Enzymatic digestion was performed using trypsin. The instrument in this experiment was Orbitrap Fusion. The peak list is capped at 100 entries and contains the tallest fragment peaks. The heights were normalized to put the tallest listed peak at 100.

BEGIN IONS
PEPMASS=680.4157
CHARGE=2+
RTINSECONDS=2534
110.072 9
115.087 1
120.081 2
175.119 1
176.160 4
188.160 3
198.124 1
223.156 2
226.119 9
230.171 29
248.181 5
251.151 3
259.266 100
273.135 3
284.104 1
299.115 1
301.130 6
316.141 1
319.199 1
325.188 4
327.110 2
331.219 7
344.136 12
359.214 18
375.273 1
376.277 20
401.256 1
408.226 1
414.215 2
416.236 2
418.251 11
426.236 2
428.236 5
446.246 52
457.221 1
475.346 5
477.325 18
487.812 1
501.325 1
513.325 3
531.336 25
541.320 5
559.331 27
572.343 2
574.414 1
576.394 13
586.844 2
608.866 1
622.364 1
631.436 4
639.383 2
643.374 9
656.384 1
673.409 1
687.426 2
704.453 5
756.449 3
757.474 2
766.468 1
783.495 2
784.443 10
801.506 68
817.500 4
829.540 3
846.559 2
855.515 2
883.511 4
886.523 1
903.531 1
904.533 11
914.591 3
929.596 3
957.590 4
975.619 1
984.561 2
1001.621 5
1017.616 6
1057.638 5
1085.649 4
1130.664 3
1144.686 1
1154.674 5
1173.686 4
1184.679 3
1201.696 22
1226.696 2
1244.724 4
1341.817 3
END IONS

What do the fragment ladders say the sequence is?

Precursor m/z = 680.4157, charge = 2+, neutral mass = 1358.817 Da.

y fragments, read from the C-terminus, starting with one water and one proton (19.018):
y1 376.277: +357.259 = K(+229.16)
y2 477.325: +101.048 = T
y3 576.394: +99.069 = V
y4 704.453: +128.059 = Q
y5 801.506: +97.053 = P
y6 914.591: +113.085 = L/I
y7 1001.621: +87.030 = S
MH+ - last y ion: 358.20 = E with the terminal +229.16

b-ion ladder, read starting at the N-terminus, from a single proton (1.007):
b1 359.214: +358.207 = E with the terminal +229.16
b2 446.246: +87.032 = S
b3 559.331: +113.085 = L/I
b4 656.384: +97.053 = P
b5 784.443: +128.059 = Q
b6 883.511: +99.068 = V
b7 984.561: +101.050 = T
(MH+ - H2O) less the final b ion: 357.25 = K(+229.16)

Result: (+229.16)-ESIPQVTK(+229.16), 1358.818 Da (calculated). The ladders do not distinguish L from I.

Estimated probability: 99%
Labelled peaks: internal-PQ-CO = 198.124, internal-PQ = 226.119, tag ion = 230.171, internal-PQV = 325.188, a1 = 331.219, b1 = 359.214, y1 = 376.277, y5^2+ = 401.256, a2 = 418.251, internal-SIPQ = 426.236, b2-H2O = 428.236, b2 = 446.246, y2 = 477.325, a3 = 531.336, b3-H2O = 541.320, b3 = 559.331, y3 = 576.394, b4 = 656.384, y4-NH3 = 687.426, y4 = 704.453, a5 = 756.449, y5-H2O = 783.495, b5 = 784.443, y5 = 801.506, a6 = 855.515, b6 = 883.511, y6 = 914.591, b7 = 984.561, y7 = 1001.621